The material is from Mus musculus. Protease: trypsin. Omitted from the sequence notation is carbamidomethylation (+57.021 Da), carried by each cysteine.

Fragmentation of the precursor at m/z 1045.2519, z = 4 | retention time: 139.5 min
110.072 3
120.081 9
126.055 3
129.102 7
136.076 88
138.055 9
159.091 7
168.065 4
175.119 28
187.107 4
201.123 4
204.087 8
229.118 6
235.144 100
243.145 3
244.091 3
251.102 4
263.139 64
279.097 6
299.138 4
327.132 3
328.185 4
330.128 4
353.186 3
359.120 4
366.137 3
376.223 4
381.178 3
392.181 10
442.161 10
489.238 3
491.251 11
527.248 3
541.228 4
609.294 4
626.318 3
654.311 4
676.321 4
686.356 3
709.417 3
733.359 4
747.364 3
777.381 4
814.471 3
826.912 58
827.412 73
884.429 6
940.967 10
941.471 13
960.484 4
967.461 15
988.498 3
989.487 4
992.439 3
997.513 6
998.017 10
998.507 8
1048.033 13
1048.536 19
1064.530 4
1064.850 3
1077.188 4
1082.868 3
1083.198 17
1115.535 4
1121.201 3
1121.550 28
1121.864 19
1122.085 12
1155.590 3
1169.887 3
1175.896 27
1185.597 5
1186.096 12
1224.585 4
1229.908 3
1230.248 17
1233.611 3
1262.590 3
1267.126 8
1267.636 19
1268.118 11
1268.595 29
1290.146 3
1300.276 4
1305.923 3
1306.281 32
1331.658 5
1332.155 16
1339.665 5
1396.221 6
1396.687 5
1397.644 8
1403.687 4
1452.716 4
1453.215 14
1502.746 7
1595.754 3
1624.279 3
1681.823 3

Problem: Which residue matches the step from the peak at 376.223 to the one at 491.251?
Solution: The residue mass of aspartate (D) is 115.027, which matches the gap of 115.028.

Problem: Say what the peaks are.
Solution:
120.08,imm F
136.08,imm Y
159.09,imm W
175.12,y1
201.12,ID-CO internal
229.12,ID internal
235.14,a2
243.15,NK internal
244.09,GGE internal
251.10,DY-CO internal
263.14,b2
279.10,DY internal
299.14,YY-CO internal
327.13,YY internal
328.19,VID internal
359.12,DGGE internal
376.22,b3
392.18,IDY internal
442.16,DYY internal
491.25,b4
626.32,a5
654.31,b5
733.36,y6
777.38,y13++
826.91,y14++
827.41,y14++ M+1
884.43,y15++
940.97,y16++
941.47,y16++ M+1
967.46,y8
988.50,y17-H2O++
997.51,y17++
998.02,y17++ M+1
1048.03,y18++
1048.54,y18++ M+1
1082.87,y28+++
1121.20,y29+++
1185.60,y20++
1186.10,y20++ M+1
1229.91,y31+++
1267.13,y21++
1267.64,y21++ M+1
1331.66,y22++
1332.16,y22++ M+1
1397.64,y12
1452.72,y24++

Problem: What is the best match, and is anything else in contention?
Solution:
1) YVIDYYDGGEVNKEYQFTILDVRPAFDSFSAVWDR [0.99]

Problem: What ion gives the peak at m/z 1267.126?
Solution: Ion y21++ is the peak at m/z 1267.126: the last 21 residues (YQFTILDVRPAFDSFSAVWDR), charge 2+.